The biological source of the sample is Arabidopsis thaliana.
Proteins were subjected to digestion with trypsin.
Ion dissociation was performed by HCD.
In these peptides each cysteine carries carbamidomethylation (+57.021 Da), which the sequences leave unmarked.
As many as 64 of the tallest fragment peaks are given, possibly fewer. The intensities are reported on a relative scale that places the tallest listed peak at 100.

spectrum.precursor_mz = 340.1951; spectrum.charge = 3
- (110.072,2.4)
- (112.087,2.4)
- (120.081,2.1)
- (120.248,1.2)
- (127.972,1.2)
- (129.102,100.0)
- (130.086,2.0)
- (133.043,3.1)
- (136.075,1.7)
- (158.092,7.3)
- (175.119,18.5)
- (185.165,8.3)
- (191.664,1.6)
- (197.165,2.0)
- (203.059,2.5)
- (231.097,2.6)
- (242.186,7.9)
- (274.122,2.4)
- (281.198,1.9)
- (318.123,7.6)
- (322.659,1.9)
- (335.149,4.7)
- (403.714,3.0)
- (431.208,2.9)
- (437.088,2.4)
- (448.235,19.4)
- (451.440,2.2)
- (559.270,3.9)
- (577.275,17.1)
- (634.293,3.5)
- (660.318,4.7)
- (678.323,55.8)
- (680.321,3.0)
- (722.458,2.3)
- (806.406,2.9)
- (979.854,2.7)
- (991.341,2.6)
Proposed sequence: VLKTELCR, 99%
Modifications: only the fixed ones; Chemical formula: C43H79N13O13S; Mass error: -0.6 ppm; Backbone bonds with an ion: 6 of 7
Interpreted peaks:
mz,ion
112.087,imm(R-NH3)
133.043,imm(C(cam))
158.092,y1-NH3+
175.119,y1+
185.165,a2+
231.097,TE internal
242.186,LK internal
274.122,LC internal
318.123,y2-NH3+
335.149,y2+
403.714,y6++
431.208,y3-NH3+
448.235,y3+
559.270,y4-H2O+
577.275,y4+
660.318,y5-H2O+
678.323,y5+